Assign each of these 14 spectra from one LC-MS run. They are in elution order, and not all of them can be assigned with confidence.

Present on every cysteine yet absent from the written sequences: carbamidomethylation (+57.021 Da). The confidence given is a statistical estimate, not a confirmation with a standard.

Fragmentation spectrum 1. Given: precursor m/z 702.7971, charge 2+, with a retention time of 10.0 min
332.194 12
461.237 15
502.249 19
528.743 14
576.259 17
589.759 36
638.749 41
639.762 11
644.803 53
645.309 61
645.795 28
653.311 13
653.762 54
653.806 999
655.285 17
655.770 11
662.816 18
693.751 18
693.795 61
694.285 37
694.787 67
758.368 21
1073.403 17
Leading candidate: SFS[Phospho]RDRDEAGGK - low, 50%; S[Phospho]FSRDRDEAGGK - low, 40%
The site of the modification is ambiguous.
Peaks accounted for (best match):
  332.194 y4
  461.237 y5
  502.249 y9(2+)
  576.259 y6
  653.806 precursor-H3PO4(2+)
  693.795 precursor-H2O(2+)
  694.285 precursor-NH3(2+)
  1073.403 b8

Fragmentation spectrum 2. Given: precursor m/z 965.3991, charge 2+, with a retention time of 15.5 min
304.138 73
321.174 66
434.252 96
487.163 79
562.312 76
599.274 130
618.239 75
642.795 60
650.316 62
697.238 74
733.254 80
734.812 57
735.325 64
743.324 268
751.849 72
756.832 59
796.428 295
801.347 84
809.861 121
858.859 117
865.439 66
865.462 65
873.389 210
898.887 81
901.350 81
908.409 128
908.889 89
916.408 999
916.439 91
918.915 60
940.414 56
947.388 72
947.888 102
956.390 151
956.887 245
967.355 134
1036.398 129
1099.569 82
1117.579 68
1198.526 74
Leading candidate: DVDDGSGSPHS[Phospho]PHQLSSK - high, 90%; DVDDGSGS[Phospho]PHSPHQLSSK - very low, 10%
The site of the modification is ambiguous.
Peaks accounted for (best match):
  321.174 y3
  434.252 y4
  562.312 y5
  599.274 y10(2+)
  642.795 y11(2+)
  733.254 b8
  734.812 y14-NH3(2+)
  743.324 y14(2+)
  751.849 y15-H3PO4(2+)
  796.428 y7
  865.462 y8-H3PO4
  898.887 y17-H2O(2+)
  916.408 precursor-H3PO4(2+)
  956.390 precursor-H2O(2+)
  956.887 precursor-NH3(2+)
  967.355 b10
  1036.398 b11-H3PO4
  1099.569 y10-H3PO4

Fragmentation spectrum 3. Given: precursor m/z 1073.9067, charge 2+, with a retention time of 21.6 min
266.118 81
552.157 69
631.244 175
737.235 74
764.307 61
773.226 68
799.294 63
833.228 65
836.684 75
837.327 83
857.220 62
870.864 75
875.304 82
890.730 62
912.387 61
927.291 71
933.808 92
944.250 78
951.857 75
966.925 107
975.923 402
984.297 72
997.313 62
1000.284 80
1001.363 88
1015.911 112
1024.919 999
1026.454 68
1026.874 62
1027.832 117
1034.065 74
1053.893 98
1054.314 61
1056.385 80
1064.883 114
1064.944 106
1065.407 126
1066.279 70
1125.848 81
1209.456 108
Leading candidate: HQYSDYDYHSS[Phospho]S[Phospho]EKLK - very low, 15%; HQYSDYDYHS[Phospho]S[Phospho]SEKLK - very low, 10%; HQYSDYDYHS[Phospho]SS[Phospho]EKLK - very low, 10%; HQYSDYDY[Phospho]HSSS[Phospho]EKLK - very low, 5%; none of these - low, 60%
The site of the modification is ambiguous.
Peaks accounted for (best match):
  631.244 b5
  951.857 b15-H3PO4(2+)
  1024.919 precursor-H3PO4(2+)
  1065.407 precursor-NH3(2+)
  1209.456 b9

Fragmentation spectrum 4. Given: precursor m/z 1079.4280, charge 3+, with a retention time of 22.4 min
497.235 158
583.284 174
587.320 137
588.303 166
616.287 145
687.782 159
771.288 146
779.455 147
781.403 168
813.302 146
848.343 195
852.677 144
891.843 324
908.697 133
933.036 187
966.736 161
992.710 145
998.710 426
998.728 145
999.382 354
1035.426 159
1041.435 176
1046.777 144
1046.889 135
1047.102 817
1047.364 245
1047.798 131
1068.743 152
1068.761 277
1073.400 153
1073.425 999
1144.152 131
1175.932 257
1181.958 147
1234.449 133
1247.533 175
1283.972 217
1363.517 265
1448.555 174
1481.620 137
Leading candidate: ELVGDTGSQEGDHEPSGSETEEDTSSS[Phospho]PHR - very low, 20%; ELVGDTGSQEGDHEPSGSETEEDTS[Phospho]SSPHR - very low, 10%; ELVGDTGSQEGDHEPSGS[Phospho]ETEEDTSSSPHR - very low, 10%; ELVGDTGSQEGDHEPSGSETEEDTSS[Phospho]SPHR - very low, 5%; none of these - low, 55%
The site of the modification is ambiguous.
Peaks accounted for (best match):
  771.288 y13(2+)
  848.343 b17(2+)
  891.843 y16(2+)
  998.728 y28(3+)
  1046.777 precursor-H3PO4(3+)
  1073.400 y19-H2O(2+)
  1073.425 precursor-H2O(3+)

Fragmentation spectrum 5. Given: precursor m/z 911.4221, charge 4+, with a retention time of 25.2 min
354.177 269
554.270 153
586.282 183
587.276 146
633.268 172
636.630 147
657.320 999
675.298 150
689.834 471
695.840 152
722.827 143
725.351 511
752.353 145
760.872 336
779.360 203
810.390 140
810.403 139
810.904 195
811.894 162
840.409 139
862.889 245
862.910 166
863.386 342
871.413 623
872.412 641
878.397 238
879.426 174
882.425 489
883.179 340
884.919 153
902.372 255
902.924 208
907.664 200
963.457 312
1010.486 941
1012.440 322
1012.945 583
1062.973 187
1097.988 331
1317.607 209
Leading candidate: KAQEEAPQQPEAAAAVTT[Phospho]PVTPAGHGHPEANSNEK - moderate, 75%; KAQEEAPQQPEAAAAVT[Phospho]TPVTPAGHGHPEANSNEK - very low, 10%; none of these - very low, 15%
The site of the modification is ambiguous.
Peaks accounted for (best match):
  354.177 internal-PQQ
  554.270 b10(2+)
  586.282 b5
  657.320 b6
  675.298 y19(3+)
  689.834 b13(2+)
  722.827 y14(2+)
  725.351 b14(2+)
  752.353 b15-NH3(2+)
  760.872 b15(2+)
  779.360 y23(3+)
  810.403 b16(2+)
  810.904 b16(2+) M+1
  862.910 y17-NH3(2+)
  871.413 y17(2+)
  878.397 y26(3+)
  882.425 b8
  963.457 y19-H3PO4(2+)
  1010.486 b9
  1012.440 y19(2+)
  1012.945 y19(2+) M+1

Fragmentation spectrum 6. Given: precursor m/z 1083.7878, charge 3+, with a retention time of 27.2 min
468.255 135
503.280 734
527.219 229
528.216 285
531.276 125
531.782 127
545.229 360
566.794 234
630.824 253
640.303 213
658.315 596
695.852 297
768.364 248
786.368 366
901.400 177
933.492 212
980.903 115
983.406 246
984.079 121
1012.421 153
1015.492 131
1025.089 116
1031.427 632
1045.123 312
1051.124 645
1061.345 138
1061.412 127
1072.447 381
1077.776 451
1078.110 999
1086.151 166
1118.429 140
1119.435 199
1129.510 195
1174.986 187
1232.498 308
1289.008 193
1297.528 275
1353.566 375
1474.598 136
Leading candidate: GTGSGGQLQDLDCSSS[Phospho]DDEGAAQNSTKPSATK - very low, 35%; GTGSGGQLQDLDCSS[Phospho]SDDEGAAQNSTKPSATK - very low, 30%; GTGSGGQLQDLDCS[Phospho]SSDDEGAAQNSTKPSATK - very low, 25%; none of these - very low, 10%
The site of the modification is ambiguous.
Peaks accounted for (best match):
  503.280 y5
  527.219 b7-H2O
  531.276 y10(2+)
  531.782 y10(2+) M+1
  545.229 b7
  566.794 y11(2+)
  630.824 y13(2+)
  640.303 b8-H2O
  658.315 b8
  768.364 b9-H2O
  786.368 b9
  901.400 b10
  933.492 y9
  980.903 y19(2+)
  1051.124 precursor-H3PO4(3+)
  1077.776 precursor-H2O(3+)
  1078.110 precursor-NH3(3+)
  1118.429 y21(2+)
  1129.510 b12
  1174.986 y22(2+)
  1232.498 y23(2+)

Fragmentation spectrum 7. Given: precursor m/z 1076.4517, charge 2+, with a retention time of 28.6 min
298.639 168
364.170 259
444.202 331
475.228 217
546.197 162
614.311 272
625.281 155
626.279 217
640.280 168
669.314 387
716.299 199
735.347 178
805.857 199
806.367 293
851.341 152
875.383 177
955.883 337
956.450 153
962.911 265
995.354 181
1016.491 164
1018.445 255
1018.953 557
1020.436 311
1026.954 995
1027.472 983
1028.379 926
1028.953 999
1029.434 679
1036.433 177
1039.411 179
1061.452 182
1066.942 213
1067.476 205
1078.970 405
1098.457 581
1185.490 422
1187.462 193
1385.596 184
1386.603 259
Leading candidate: LSSSS[Phospho]PGATVSPSSSDAEYDK - low, 50%; LSSS[Phospho]SPGATVSPSSSDAEYDK - very low, 20%; LSS[Phospho]SSPGATVSPSSSDAEYDK - very low, 10%; LS[Phospho]SSSPGATVSPSSSDAEYDK - very low, 10%
The site of the modification is ambiguous.
Peaks accounted for (best match):
  625.281 y5
  669.314 b8-H3PO4
  805.857 y16(2+)
  1036.433 b11-H2O
  1098.457 y10
  1185.490 y11
  1385.596 y13
  1386.603 y13 M+1

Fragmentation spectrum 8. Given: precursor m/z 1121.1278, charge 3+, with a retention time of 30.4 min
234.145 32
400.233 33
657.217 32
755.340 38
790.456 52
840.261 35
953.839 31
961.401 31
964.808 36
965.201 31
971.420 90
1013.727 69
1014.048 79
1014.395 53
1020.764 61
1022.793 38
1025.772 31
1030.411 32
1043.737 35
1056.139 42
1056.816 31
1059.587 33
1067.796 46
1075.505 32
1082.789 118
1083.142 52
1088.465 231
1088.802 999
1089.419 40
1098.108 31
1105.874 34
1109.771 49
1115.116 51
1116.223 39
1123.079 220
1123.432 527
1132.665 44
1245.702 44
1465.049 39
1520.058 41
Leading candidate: unknown

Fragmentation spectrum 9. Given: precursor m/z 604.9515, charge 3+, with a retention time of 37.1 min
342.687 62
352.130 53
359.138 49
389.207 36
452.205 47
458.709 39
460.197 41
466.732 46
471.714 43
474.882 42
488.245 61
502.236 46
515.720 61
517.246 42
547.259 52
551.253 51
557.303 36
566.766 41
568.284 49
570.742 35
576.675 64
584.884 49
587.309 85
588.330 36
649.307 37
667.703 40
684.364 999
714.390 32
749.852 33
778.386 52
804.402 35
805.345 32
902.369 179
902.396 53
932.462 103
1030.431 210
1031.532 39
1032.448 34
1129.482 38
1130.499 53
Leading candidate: LGTDTVPVCFS[Phospho]PANVR - high, 90%
Peaks accounted for:
  466.732 y8-H3PO4(2+)
  488.245 b5
  515.720 y8(2+)
  587.309 b6
  684.364 b7
  932.462 y8-H3PO4
  1030.431 y8
  1031.532 y9-H3PO4
  1129.482 y9

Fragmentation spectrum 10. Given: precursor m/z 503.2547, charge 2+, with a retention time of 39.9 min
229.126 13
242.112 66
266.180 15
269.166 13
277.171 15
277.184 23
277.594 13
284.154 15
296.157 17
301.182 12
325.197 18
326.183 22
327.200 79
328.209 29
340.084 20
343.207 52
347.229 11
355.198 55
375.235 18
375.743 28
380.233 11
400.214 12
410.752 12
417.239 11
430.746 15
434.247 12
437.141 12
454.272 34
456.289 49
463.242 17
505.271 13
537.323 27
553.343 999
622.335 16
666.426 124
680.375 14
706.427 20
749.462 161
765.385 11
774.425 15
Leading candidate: SAT[Phospho]LPLPAR - very high, 98%
Peaks accounted for:
  229.126 y2-NH3
  242.112 b3-H3PO4
  277.171 y5(2+)
  325.197 y3-H2O
  326.183 y3-NH3
  340.084 b3
  343.207 y3
  355.198 b4-H3PO4
  375.235 y7-H3PO4(2+)
  410.752 y8-H3PO4(2+)
  454.272 precursor-H3PO4(2+)
  456.289 y4
  553.343 y5
  666.426 y6
  749.462 y7-H3PO4

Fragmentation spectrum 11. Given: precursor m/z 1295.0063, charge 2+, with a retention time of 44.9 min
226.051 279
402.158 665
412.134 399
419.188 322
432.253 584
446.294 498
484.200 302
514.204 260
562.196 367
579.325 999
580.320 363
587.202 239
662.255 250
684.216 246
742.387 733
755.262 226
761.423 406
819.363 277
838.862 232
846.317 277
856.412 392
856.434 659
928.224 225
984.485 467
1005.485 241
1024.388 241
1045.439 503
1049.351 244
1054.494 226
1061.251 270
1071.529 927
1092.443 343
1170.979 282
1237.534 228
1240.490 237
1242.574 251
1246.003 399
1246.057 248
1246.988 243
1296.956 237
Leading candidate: NSAECVSEDDT[Phospho]TESQNYFGSLR - very low, 35%; NSAECVS[Phospho]EDDTTESQNYFGSLR - very low, 35%; NSAECVSEDDTT[Phospho]ESQNYFGSLR - very low, 15%
The site of the modification is ambiguous.
Peaks accounted for (best match):
  402.158 b4
  432.253 y4
  562.196 b5
  579.325 y5
  742.387 y6
  856.434 y7
  984.485 y8
  1045.439 y18-H3PO4(2+)
  1054.494 y9-NH3
  1071.529 y9
  1246.003 precursor-H3PO4(2+)

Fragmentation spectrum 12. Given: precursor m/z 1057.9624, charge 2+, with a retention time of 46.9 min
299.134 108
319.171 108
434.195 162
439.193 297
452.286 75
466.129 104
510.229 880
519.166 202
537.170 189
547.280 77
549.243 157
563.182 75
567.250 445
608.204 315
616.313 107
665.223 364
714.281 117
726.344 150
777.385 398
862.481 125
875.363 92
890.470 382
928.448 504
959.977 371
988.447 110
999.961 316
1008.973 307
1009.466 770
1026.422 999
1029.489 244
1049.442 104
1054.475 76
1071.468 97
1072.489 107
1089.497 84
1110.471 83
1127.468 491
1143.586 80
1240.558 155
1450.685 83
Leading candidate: S[Phospho]PSGGAAGPLLTPSQS[Phospho]LDGSR - moderate, 70%; SPS[Phospho]GGAAGPLLTPSQS[Phospho]LDGSR - very low, 20%; S[Phospho]PSGGAAGPLLTPS[Phospho]QSLDGSR - very low, 5%
The site of the modification is ambiguous.
Peaks accounted for (best match):
  299.134 internal-PSGG
  319.171 y3
  434.195 y4
  439.193 b6-H3PO4
  466.129 b5
  510.229 b7-H3PO4
  519.166 b6-H2O
  537.170 b6
  547.280 y5
  567.250 b8-H3PO4
  608.204 b7
  665.223 b8
  714.281 y6
  777.385 b10-H3PO4
  875.363 b10
  890.470 b11-H3PO4
  928.448 y9-H3PO4
  988.447 b11
  1008.973 precursor-H3PO4(2+)
  1026.422 y9
  1029.489 y10-H3PO4
  1049.442 precursor-NH3(2+)
  1089.497 b12
  1127.468 y10
  1240.558 y11
  1450.685 y13

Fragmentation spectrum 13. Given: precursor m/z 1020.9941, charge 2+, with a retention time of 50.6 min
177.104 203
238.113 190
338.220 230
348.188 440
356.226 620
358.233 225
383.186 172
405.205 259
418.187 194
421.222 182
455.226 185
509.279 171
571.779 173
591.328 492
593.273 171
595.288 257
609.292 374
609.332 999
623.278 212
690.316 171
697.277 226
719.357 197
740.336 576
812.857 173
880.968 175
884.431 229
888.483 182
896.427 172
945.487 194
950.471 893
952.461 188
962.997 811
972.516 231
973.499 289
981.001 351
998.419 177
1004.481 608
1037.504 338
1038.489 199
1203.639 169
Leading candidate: LGGKPSS[Phospho]PSLSPLMGFGSNK - low, 55%; LGGKPS[Phospho]SPSLSPLMGFGSNK - very low, 25%; LGGKPSSPS[Phospho]LSPLMGFGSNK - very low, 5%
The site of the modification is ambiguous.
Peaks accounted for (best match):
  338.220 b4-H2O
  348.188 y3
  356.226 b4
  405.205 y4
  609.292 y6
  609.332 b7-H3PO4
  740.336 y7
  950.471 y9
  1004.481 b10
  1037.504 y10

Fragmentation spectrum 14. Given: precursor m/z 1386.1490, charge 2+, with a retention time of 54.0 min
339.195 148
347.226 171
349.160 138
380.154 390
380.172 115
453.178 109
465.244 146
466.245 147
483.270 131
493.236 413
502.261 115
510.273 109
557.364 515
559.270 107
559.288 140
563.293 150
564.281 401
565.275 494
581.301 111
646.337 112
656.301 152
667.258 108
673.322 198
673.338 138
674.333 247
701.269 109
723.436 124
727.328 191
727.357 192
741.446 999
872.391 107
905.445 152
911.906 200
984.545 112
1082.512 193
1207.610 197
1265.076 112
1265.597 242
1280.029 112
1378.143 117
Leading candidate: QNPGLAYGNPYSGIQESSS[Phospho]PSPLSIK - moderate, 75%; QNPGLAYGNPYSGIQESS[Phospho]SPSPLSIK - very low, 5%; QNPGLAYGNPYSGIQES[Phospho]SSPSPLSIK - very low, 5%; none of these - very low, 15%
The site of the modification is ambiguous.
Peaks accounted for (best match):
  347.226 y3
  380.154 b4-NH3
  493.236 b5-NH3
  502.261 internal-PGLAY
  510.273 b5
  557.364 y5
  559.288 internal-PGLAYG
  563.293 b6-H2O
  564.281 b6-NH3
  581.301 b6
  723.436 y7-H2O
  727.328 b7-NH3
  741.446 y7
  984.545 y10-H3PO4
  1082.512 y10
  1265.076 y24(2+)

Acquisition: Sample from Homo sapiens. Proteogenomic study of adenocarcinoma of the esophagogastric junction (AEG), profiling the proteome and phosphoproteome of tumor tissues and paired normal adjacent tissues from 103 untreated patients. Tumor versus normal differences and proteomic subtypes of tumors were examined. For digestion, trypsin was used. The data come from autoflex.